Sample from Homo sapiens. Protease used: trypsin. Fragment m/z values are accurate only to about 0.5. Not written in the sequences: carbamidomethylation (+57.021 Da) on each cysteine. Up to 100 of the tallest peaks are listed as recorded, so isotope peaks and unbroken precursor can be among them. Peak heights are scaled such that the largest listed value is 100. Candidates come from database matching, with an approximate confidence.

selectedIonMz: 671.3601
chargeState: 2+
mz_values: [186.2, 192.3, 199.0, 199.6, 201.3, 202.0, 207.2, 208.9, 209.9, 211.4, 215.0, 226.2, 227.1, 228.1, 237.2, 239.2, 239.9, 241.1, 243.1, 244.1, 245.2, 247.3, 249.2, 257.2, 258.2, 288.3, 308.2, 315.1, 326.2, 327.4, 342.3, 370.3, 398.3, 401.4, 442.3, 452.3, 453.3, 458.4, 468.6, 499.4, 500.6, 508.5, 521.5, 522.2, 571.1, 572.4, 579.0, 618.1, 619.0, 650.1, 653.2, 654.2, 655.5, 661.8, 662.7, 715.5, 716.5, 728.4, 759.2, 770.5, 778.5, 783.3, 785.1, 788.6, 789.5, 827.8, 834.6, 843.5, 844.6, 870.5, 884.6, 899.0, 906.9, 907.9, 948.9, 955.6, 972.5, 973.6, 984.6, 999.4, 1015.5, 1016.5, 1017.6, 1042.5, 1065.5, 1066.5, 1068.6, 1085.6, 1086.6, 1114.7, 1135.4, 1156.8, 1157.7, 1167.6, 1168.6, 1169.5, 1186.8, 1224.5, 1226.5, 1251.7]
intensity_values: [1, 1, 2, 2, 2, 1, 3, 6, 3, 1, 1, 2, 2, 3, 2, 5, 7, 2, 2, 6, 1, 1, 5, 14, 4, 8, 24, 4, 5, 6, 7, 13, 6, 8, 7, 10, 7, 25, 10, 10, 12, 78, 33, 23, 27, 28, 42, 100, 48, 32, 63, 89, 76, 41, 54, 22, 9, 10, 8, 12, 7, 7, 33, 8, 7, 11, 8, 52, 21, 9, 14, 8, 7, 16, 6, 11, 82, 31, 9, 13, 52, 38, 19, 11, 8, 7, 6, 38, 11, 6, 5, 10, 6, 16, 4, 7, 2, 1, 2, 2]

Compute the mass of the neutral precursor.
It is 1340.706 Da, since (m/z − 1.00728) × 2 gives that value.

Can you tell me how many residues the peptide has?
Length: 12 residues.

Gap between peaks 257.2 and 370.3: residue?
That is a gap of 113.1, so it matches leucine or isoleucine (L/I) (residue mass 113.1).

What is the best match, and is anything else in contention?
NAALEQE(me)NGLLR
Confidence in the match: fairly high

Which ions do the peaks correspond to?
186.2  b2
239.2  b3-H2O
257.2  b3
288.3  y2
342.3  a4
370.3  b4
401.4  y3
458.4  y4
499.4  b5
572.4  y5
579.0  y10 2+
662.7  parent-H2O 2+
715.5  y6
716.5  y6 13C
770.5  b7
843.5  y7
844.6  y7 13C
955.6  y8-NH3
972.5  y8
973.6  y8 13C
1068.6  y9-NH3
1085.6  y9
1086.6  y9 13C
1156.8  y10
1157.7  y10 13C
1167.6  b11
1168.6  b11 13C

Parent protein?
TSC22 domain family protein 4 (TSC22D4, Q9Y3Q8), residues 355 to 366.